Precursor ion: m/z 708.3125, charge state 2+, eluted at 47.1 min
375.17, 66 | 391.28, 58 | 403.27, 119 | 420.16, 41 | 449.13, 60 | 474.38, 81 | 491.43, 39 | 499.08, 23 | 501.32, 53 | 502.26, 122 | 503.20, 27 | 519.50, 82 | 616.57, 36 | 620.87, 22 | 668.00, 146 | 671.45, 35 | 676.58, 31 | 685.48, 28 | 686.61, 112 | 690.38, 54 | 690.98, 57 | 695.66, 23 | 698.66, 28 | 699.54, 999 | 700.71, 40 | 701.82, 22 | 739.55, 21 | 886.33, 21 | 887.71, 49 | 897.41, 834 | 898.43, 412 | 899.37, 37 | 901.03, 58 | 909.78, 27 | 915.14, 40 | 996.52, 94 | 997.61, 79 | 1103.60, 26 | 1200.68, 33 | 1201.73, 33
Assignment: QSGFVPESM[Oxidation]FDR (high)
Mods: oxidation on M9 | Mass error: -5.8 ppm | Cleavages seen: 5 of 11 | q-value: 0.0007 | Protein's organism: Homo sapiens
Matched peaks: b4-NH3+ (403.27) | a5+ (491.43) | b5-H2O+ (501.32) | b5-NH3+ (502.26) | b5-NH3+ isotope (503.20) | b5+ (519.50) | b6+ (616.57) | y5+ (671.45) | precursor-H2O++ (699.54) | y7+ (897.41) | y7+ isotope (898.43) | y8+ (996.52) | y10+ (1200.68)

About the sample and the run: organism=Homo sapiens. Protease used: trypsin. Acquired on LTQ Orbitrap Velos with CID. The fragment scans are low resolution (about ±0.5 m/z).